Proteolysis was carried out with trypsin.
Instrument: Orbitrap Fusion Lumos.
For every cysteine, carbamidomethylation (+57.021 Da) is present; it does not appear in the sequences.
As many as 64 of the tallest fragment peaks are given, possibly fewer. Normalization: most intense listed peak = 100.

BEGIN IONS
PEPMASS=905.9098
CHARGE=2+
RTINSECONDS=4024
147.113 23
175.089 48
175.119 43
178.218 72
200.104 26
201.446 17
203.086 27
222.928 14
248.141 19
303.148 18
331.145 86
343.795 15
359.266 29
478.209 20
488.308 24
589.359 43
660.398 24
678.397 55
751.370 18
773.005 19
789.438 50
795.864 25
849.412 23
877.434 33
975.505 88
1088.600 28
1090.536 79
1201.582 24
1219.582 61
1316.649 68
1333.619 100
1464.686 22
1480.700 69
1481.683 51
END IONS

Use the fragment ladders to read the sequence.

For the precursor at m/z 905.9098 in charge state 2+, the neutral mass is 1809.805 Da.

y ladder (C-terminus first), start = water + proton (19.018):
y1 147.113: +128.095 = K
y3 359.266: +212.153 = a gap consistent with L/I + V
y4 488.308: +129.042 = E
y5 589.359: +101.051 = T
y6 660.398: +71.039 = A
y7 789.438: +129.040 = E
y(n) 975.505: +186.067 = a gap consistent with W, or A + D, or E + G
y(n) 1090.536: +115.031 = D
y(n) 1219.582: +129.046 = E
y(n) 1333.619: +114.037 = N
y(n) 1480.700: +147.081 = F
From the final y ion to the whole peptide (MH+): 330.11 = an unassigned stretch

b ladder, starting at 1.007 for a proton, read from the N-terminus:
b2 203.086: +202.079 = a gap consistent with A + M, or D + S, or T + T
b3 331.145: +128.059 = Q
b4 478.209: +147.064 = F

Together the steps give [gap 202.079]QFNED[gap 186.067]EATE[gap 212.153]K, with each open stretch written as its mass.

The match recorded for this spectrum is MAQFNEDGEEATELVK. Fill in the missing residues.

- MA: calculated 202.078, observed 202.079
- GE: calculated 186.064, observed 186.067
- LV: calculated 212.152, observed 212.153
Its calculated mass is 1809.809 Da, and the precursor gives 1809.805.

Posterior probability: 99%
Identified fragments: 147.11 [y1]; 175.09 [a2]; 200.10 [internal AQ]; 203.09 [b2]; 303.15 [a3]; 331.15 [b3]; 359.27 [y3]; 478.21 [b4]; 488.31 [y4]; 589.36 [y5]; 660.40 [y6]; 789.44 [y7]; 795.86 [y14-18^2+]; 975.51 [y9]; 1090.54 [y10]; 1201.58 [y11-18]; 1219.58 [y11]; 1333.62 [y12]; 1480.70 [y13]